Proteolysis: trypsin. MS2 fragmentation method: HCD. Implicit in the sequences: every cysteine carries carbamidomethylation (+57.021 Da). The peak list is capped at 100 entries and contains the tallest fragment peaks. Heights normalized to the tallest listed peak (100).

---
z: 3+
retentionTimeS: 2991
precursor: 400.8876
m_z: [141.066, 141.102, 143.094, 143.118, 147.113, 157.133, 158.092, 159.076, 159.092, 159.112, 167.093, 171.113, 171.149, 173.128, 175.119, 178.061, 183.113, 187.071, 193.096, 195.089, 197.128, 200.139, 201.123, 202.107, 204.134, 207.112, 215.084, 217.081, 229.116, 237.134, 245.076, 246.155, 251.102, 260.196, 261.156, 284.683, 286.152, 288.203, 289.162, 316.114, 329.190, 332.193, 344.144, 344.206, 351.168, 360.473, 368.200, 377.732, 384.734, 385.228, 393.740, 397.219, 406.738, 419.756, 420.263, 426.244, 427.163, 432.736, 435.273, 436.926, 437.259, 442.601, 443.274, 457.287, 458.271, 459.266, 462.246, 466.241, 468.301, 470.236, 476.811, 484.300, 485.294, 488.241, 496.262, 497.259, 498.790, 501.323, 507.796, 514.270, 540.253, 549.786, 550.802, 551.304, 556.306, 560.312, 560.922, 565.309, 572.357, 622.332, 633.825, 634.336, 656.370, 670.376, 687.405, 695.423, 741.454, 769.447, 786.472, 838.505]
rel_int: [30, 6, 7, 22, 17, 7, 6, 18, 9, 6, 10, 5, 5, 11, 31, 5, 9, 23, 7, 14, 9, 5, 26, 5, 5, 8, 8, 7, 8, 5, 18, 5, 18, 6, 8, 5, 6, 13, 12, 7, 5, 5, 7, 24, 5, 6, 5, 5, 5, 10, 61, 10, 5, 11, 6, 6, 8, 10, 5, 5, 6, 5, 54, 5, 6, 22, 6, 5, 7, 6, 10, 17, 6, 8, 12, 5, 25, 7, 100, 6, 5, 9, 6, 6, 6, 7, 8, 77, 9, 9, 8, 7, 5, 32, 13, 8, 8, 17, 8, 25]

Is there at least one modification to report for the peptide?
No reportable modification.

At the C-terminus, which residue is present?
Arginine, R.

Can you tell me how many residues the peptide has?
The peptide has 10 residues.

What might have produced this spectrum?
ADEVVWVRAR, probability 99%

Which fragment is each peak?
y1-17: 158.092
a2: 159.076
imm(W): 159.092
y1: 175.119
b2: 187.071
internal DE-28: 217.081
internal DE: 245.076
y2: 246.155
b3: 316.114
internal DEV: 344.144
y5^2: 344.206
y3-17: 385.228
y6^2: 393.740
y7^2: 443.274
y4-17: 484.300
y8-18^2: 498.790
y4: 501.323
y8^2: 507.796
y9-18^2: 556.306
y9^2: 565.309
y5-17: 670.376
y5: 687.405
y6-17: 769.447
y6: 786.472

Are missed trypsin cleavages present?
1 (after R8).

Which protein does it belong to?
Aspartate--tRNA ligase, cytoplasmic (DARS1, P14868), residues 56 to 65.

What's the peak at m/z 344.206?
At m/z 344.206: y5^2, corresponding to the last 5 residues (WVRAR), charge 2+.